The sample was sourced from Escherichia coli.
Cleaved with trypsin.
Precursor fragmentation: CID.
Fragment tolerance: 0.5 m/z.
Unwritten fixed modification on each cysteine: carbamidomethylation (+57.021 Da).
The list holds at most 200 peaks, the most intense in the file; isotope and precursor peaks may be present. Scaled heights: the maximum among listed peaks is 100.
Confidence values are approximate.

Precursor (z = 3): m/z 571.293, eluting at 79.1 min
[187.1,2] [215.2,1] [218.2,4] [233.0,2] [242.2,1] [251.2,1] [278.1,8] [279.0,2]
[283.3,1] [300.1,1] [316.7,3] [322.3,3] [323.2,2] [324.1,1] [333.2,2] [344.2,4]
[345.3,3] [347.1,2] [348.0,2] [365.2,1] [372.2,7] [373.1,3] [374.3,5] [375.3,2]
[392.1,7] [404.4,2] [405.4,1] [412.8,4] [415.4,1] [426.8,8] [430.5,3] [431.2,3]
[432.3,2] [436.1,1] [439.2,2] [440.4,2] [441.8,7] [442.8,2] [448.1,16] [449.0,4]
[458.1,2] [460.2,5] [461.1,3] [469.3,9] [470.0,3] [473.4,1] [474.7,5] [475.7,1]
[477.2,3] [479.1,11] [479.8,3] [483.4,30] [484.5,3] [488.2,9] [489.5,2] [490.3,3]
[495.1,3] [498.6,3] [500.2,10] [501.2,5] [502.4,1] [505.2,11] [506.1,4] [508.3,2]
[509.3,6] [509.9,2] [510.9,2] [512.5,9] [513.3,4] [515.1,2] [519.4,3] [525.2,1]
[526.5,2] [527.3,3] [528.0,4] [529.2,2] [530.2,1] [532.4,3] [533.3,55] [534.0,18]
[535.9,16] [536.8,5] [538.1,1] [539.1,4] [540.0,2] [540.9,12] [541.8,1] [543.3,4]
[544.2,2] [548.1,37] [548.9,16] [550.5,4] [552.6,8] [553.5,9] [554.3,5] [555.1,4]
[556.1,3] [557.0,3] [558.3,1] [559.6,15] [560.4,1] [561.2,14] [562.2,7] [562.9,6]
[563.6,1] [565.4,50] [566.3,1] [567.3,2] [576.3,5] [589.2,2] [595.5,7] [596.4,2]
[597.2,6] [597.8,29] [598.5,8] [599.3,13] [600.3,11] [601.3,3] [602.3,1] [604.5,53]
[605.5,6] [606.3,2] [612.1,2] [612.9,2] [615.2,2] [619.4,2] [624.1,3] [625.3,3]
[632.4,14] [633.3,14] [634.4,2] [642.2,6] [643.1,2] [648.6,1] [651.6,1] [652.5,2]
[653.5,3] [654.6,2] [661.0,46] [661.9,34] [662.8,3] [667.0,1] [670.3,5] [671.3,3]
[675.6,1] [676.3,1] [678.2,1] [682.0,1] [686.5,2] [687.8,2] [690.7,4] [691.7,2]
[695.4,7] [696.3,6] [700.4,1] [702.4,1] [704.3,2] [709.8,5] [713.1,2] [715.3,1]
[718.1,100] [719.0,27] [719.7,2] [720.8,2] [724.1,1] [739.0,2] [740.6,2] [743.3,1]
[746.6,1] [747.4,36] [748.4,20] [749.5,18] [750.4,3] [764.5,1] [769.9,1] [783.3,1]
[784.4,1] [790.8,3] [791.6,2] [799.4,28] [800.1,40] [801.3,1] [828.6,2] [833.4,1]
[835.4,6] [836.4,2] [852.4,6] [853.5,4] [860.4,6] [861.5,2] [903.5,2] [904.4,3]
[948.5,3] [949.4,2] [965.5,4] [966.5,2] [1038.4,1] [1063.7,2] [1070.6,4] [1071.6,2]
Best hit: GGYNIHPLIDALDDAK
ID confidence: very high, 99%
Modified residues: none; Molecular formula: C76H118N20O25; Explained intensity: 46%; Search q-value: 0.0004; Source protein: Aconitate hydratase B (acnB, P36683); Position in protein: 95-110; Organism: Escherichia coli; Residues the ladder does not order: P7-L8, A15-K16
Fragment annotation: y2 (218.2) | b3 (278.1) | b4 (392.1) | b8++ (426.8) | y4 (448.1) | y4 isotope (449.0) | y13+++ or y9-NH3++ (479.1) | b9++ (483.4) | b5-NH3 (488.2) | b5 (505.2) | b5 isotope (506.1) | y14+++ (533.3) | y10++ (535.9) | b10++ (540.9) | y5 (561.2) | p-H2O+++ (565.4) | y11++ (604.5) | y6 (632.4) | b6 (642.2) | b6 isotope (643.1) | y12++ (661.0) | y13++ (718.1) | y7 (747.4) | y7 isotope (748.4) | y14++ (799.4) | b8 (852.4) | b8 isotope (853.5) | y8 (860.4) | y8 isotope (861.5) | b9 (965.5) | b9 isotope (966.5) | y10 (1070.6) | y10 isotope (1071.6)